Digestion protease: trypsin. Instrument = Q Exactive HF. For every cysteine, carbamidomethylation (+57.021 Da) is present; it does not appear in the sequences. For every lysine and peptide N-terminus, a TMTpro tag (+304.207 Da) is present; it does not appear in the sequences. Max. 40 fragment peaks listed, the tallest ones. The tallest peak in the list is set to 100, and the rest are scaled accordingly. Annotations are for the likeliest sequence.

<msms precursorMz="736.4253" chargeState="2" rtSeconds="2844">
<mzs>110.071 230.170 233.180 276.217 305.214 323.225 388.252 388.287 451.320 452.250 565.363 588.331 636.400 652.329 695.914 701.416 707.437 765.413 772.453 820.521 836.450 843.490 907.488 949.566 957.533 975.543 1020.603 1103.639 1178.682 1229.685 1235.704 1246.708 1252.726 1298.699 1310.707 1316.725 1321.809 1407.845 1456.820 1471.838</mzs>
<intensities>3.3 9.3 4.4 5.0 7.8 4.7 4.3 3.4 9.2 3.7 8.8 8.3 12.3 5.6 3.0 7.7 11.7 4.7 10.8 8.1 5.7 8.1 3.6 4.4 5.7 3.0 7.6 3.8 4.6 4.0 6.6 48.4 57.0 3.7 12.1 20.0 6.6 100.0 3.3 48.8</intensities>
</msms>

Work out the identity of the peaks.
y1+ 451.320
y2+ 565.363
y3+ 636.400
y4+ 707.437
y5+ 820.521
y6+ 949.566
y7+ 1020.603
b1+ 452.250
b3+ 652.329
b4+ 765.413
b5+ 836.450
b6+ 907.488
b3-CH4SO+ 588.331
b4-CH4SO+ 701.416
b5-CH4SO+ 772.453
b6-CH4SO+ 843.490
b7-CH4SO+ 957.533
parent+ 1471.838
whole tag 305.214

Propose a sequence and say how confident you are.
M(+15.99)AELAANK (99%)

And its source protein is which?
Spectrin beta chain, non-erythrocytic 2 (Sptbn2, Q9QWN8), residues 1323 to 1330.

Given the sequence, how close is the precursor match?
Calculated m/z 736.4253 implies an error of -0.1 ppm.

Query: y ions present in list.
y1, y2, y3, y4, y5, y6 and y7.